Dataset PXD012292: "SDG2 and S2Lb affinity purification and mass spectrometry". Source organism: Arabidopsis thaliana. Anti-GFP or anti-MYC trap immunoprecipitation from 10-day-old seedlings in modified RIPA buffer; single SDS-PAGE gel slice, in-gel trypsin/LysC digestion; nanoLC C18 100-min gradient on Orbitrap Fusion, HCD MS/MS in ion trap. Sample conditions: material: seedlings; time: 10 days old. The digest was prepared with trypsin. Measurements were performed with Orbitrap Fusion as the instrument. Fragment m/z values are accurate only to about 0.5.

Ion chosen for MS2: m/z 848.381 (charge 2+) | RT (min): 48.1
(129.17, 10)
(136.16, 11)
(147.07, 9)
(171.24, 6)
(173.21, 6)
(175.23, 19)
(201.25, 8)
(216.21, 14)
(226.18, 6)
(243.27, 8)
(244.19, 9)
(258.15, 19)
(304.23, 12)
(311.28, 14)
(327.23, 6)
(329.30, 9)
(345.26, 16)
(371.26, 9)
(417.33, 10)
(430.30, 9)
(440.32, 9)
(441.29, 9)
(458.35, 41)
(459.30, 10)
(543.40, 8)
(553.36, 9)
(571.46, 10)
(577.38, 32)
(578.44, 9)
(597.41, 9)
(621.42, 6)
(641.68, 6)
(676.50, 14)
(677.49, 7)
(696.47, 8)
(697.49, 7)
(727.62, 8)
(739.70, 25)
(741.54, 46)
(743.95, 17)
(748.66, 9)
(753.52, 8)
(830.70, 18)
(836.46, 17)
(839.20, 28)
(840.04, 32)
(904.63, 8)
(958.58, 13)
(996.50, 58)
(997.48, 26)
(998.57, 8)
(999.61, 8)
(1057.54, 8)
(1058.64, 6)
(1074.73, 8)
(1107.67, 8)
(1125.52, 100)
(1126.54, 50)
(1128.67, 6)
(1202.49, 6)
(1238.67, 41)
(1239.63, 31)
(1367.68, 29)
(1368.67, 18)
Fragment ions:
a(2) 173.21
y(1) 175.23
b(2) 201.25
y(2) 304.23
b(3)-H2O 311.28
b(3) 329.30
y(3) 417.33
a(4) 430.30
b(4)-H2O 440.32
b(4)-NH3 441.29
b(4) 458.35
b(4)+i 459.30
a(5) 543.40
b(5)-H2O 553.36
b(5) 571.46
y(4) 577.38
y(4)+i 578.44
y(5) 676.50
y(5)+i 677.49
y(11)^2 748.66
y(6) 836.46
y(7) 996.50
y(7)+i 997.48
y(8)-H2O 1107.67
y(8) 1125.52
y(8)+i 1126.54
y(9) 1238.67
y(9)+i 1239.63
y(10) 1367.68
y(10)+i 1368.67
ID: LSQEIEC(+57.02)C(+57.02)VC(+57.02)LER (99%)
PTMs: carbamidomethylation on C7, carbamidomethylation on C8 and carbamidomethylation on C10
Elemental formula: C67H114N20O25S3
Monoisotopic mass: 1694.7426 Da
Matched intensity: 61%
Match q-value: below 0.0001
Observed mass: 1694.747 Da
Residues the ladder does not order: L1-S2